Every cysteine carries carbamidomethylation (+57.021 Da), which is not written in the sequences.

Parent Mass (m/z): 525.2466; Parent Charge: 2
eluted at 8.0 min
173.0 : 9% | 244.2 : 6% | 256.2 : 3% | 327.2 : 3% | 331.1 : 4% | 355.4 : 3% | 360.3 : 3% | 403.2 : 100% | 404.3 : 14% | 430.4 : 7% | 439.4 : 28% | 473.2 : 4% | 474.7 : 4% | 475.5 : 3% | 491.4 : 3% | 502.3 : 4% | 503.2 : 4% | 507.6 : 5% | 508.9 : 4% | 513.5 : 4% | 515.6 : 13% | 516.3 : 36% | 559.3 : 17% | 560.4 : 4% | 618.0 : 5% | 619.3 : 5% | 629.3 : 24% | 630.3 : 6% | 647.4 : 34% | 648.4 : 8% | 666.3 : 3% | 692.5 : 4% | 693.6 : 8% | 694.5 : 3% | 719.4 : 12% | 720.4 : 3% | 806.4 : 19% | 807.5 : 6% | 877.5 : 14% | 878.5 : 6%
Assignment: TAASCGVPMR
Reliability: 99%
Modified residues: only the fixed ones; Molecular formula: C41H72N14O14S2; Calculated monoisotopic mass: 1048.4794 Da; Intensity explained: 83%; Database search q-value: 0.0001; Source protein: Uncharacterized protein (Tb11.02.5370, Q384R8); Species: Trypanosoma brucei; Precursor neutral mass: 1048.479 Da; Order not shown by the fragments: P8-R10
Explained peaks:
b2	173.0
b3	244.2
b4	331.1
y6^2	360.3
y3	403.2
y3 iso1	404.3
y8^2	439.4
b5-18	473.2
y9^2	474.7
b5	491.4
y4	502.3
precursor-18^2	516.3
y5	559.3
y5 iso1	560.4
b7-18	629.3
b7-18 iso1	630.3
b7	647.4
b7 iso1	648.4
y6	719.4
y6 iso1	720.4
y7	806.4
y7 iso1	807.5
y8	877.5
y8 iso1	878.5

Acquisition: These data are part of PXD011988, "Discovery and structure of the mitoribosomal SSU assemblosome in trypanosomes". The sample under study is from Trypanosoma brucei brucei TREU927. Cleavage enzyme: trypsin. Instrument used: LTQ Orbitrap Elite. The fragment scans are low resolution (about ±0.5 m/z).